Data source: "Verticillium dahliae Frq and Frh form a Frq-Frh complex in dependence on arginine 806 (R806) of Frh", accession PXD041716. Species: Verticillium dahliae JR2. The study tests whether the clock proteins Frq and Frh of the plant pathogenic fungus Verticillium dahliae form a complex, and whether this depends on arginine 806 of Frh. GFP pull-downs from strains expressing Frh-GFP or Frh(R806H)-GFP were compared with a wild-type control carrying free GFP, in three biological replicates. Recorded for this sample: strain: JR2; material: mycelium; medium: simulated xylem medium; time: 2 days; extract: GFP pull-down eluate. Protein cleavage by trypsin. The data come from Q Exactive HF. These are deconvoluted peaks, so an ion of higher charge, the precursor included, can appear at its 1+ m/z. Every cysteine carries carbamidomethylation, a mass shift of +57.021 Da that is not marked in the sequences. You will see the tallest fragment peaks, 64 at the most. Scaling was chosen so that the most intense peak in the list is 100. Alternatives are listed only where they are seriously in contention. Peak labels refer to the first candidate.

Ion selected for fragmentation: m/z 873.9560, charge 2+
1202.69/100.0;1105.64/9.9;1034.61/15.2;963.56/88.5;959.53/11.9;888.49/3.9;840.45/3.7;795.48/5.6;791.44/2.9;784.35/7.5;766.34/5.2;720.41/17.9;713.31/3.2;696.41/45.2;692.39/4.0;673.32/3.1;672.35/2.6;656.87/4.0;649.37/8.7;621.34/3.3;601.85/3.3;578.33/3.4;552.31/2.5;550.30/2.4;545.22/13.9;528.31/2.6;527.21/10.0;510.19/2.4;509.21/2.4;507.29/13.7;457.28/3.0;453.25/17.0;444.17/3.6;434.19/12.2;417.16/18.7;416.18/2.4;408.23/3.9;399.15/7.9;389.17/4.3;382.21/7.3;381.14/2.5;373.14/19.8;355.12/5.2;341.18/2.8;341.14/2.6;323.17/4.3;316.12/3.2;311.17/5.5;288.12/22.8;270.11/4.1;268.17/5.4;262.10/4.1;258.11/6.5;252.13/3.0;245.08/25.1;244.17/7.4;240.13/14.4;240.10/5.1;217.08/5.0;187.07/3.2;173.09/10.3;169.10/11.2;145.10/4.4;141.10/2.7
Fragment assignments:
1202.69	y14+
963.56	y11+
696.41	y8+
245.08	int(DE)
288.12	b3+
373.14	int(DEQ)
417.16	b4+
453.25	int(PAAAAA)
1034.61	y12+
240.13	int(PAA)
545.22	b5+
507.29	int(PAAPAV)
169.10	int(PA)
173.09	b2+
527.21	b5-H2O+
1105.64	y13+
399.15	b4-H2O+
784.35	b8+
244.17	y2+
382.21	int(PAAAA)
258.11	int(EQ)
795.48	y9+
311.17	int(AAPA)
268.17	int(PAV)
355.12	int(DEQ-H2O)
766.34	b8-H2O+
240.10	int(EQ-H2O)
217.08	int(DE-CO)
145.10	a2+
389.17	a4+
270.11	b3-H2O+
408.23	int(PAAPA)
444.17	int(ADEQ)
601.85	y14++
316.12	int(ADE)
713.31	b7+
187.07	int(AD)
457.28	y5+
141.10	int(PA-CO)
528.31	y6+
Ranking:
#1 TADEQPAAPAVPAAAAAPK - firm, 99%
Error: +1.5 ppm | Explained intensity: 83% | Cleavages seen: 12 of 18 | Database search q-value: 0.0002 | Residues whose order the peaks leave open: T1-A2, P9-A10, P12-A13, P18-K19